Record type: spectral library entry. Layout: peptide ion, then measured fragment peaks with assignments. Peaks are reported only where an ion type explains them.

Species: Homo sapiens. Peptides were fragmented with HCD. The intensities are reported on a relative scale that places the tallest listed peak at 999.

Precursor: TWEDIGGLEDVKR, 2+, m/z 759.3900
    159.092/81 imm(W)
    175.119/145 y1
    245.077/45 internal ED
    260.140/480 a2
    288.135/643 b2
    303.215/35 y2
    316.129/37 internal WE
    402.283/116 y3
    417.176/64 b3
    431.157/51 internal WED
    493.786/35 y9++
    514.194/40 b4-H2O
    517.310/87 y4
    532.205/289 b4
    551.300/35 y10++
    606.815/50 y11-H2O++
    615.823/70 y11++
    617.294/77 a5
    627.276/41 b5-H2O
    645.292/46 b5
    646.358/79 y5
    708.861/51 y12++
    816.458/223 y7
    873.480/999 y8
    986.562/290 y9
    1101.589/370 y10
    1212.617/82 y11-H2O
    1230.631/476 y11
Match probability: 90%

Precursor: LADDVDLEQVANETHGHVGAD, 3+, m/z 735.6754
    157.134/999 a2
    185.129/694 b2
    201.124/241 internal DL-CO
    215.103/144 internal DV
    229.119/173 internal DL
    231.062/159 internal DD
    240.099/109 internal EQ-H2O
    258.109/147 internal EQ
    300.156/237 b3
    302.099/285 internal ADD
    330.130/327 internal DDV
    358.161/171 internal DLE
    361.172/160 y4
    401.166/124 internal ADDV
    415.182/342 b4
    445.157/327 internal DDVD
    555.253/280 y6
    659.297/153 y13-NH3++
    692.309/253 y7
    732.330/142 y14++
    732.835/148 y14++ M+1
    788.871/189 y15++
    793.359/268 y8
    846.386/469 y16++
    922.407/170 y9
    1010.951/223 y19++
    1036.446/429 y10
    1046.471/128 y20++
    1107.483/901 y11
    1206.550/359 y12
    1317.582/169 y13-NH3
    1334.613/146 y13
    1463.650/159 y14
Match probability: 99%

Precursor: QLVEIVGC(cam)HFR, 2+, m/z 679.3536
    101.071/166 a1
    110.071/351 imm(H)
    120.081/318 imm(F)
    175.119/372 y1
    214.155/880 a2
    224.139/519 b2-H2O
    225.123/159 b2-NH3
    229.118/488 internal VE
    242.149/557 b2
    322.187/150 y2
    323.211/131 b3-H2O
    324.190/437 b3-NH3
    341.217/315 b3
    452.251/245 b4-H2O
    453.233/261 b4-NH3
    459.246/137 y3
    670.350/245 precursor-H2O++
    670.850/287 precursor-H2O++ M+1
    676.297/945 y5
    775.365/999 y6
    888.448/550 y7
    1017.493/885 y8
    1116.559/785 y9
Match probability: 99%

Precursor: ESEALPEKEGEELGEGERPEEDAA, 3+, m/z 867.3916
    102.055/492 a1
    159.076/216 internal EG-CO
    161.092/171 y2
    187.072/348 internal EG
    199.071/355 b2-H2O
    199.108/170 internal PE-CO
    201.087/450 internal EA
    217.082/339 b2
    227.102/364 internal PE
    288.119/253 internal SEA
    328.114/811 b3-H2O
    346.124/332 b3
    355.198/307 internal PEK
    399.151/802 b4-H2O
    417.162/319 b4
    484.242/217 internal PEKE
    631.258/184 y6
    670.305/276 internal PEKEGE
    787.362/178 y7
    973.423/609 y9
    1035.959/405 y19++
    1098.499/164 b20++
    1102.461/186 y10
    1159.490/999 y11
    1272.573/237 y12
Match probability: 99%

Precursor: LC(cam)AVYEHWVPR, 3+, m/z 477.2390
    110.071/764 imm(H)
    133.043/259 imm(C(cam))
    136.075/846 imm(Y)
    143.118/530 internal AV-CO
    171.112/220 internal AV
    175.118/448 y1
    204.080/546 internal C(cam)A-CO
    232.074/656 internal C(cam)A
    246.127/148 a2
    255.144/259 y2-NH3
    263.138/143 internal VY
    272.171/810 y2
    274.121/253 b2
    331.142/442 internal C(cam)AV
    347.692/564 y5++
    371.239/466 y3
    430.171/164 internal YEH
    493.744/325 y7++
    543.278/184 y8++
    557.318/999 y4
    578.797/221 y9++
    694.377/782 y5
    823.419/458 y6
    986.482/719 y7
    1085.550/164 y8
Match probability: 99%